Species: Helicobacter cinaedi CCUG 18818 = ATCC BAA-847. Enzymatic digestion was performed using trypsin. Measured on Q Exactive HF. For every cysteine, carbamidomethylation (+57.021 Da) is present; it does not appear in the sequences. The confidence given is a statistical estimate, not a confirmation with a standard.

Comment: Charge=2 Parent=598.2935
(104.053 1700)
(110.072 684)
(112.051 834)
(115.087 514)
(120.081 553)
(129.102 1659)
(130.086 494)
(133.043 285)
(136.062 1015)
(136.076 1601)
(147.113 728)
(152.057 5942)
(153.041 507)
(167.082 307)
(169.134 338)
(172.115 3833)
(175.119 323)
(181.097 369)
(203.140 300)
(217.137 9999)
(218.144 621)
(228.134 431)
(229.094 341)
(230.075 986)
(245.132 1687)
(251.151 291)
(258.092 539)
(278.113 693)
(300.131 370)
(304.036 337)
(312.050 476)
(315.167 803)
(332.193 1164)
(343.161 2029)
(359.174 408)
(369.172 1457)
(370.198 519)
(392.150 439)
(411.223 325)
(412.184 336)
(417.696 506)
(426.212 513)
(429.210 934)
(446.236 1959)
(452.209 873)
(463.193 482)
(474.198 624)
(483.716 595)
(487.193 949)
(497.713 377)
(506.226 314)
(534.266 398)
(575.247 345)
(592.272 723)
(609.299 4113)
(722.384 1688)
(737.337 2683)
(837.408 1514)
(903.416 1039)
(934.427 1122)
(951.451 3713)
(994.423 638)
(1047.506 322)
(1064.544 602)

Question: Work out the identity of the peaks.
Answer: y1 (147.113) | y3 (332.193) | y4 (446.236) | y5 (609.299) | y6 (722.384) | y7 (837.408) | y8 (951.451) | y9 (1064.544) | b2 (245.132) | b3 (359.174) | b4 (474.198) | y1-H2O (129.102) | y1-NH3 (130.086) | y3-NH3 (315.167) | y4-NH3 (429.210) | y5-NH3 (592.272) | y8-NH3 (934.427) | y9-NH3 (1047.506) | a2 (217.137) | int(LN) (228.134) | int(NN) (229.094) | int(ND) (230.075) | int(YN) (278.113) | int(NNA) (300.131) | int(LND) (343.161) | int(YNNA) (463.193) | int(NDIY) (506.226) | Imm-M (104.053) | Imm-Y (136.076)

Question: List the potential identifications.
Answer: MLNDIYNNAK 0.99

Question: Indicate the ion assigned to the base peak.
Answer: Assignment for m/z 217.137: a2, i.e. the first 2 residues (ML), charge 1+, minus CO.

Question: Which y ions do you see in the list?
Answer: y1, y3, y4, y5, y6, y7, y8 and y9.

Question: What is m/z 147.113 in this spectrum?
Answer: That peak, m/z 147.113, is y1: the last residue (K), charge 1+.

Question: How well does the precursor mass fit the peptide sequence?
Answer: Taking 598.2924 as the calculated m/z, the error equals +1.8 ppm.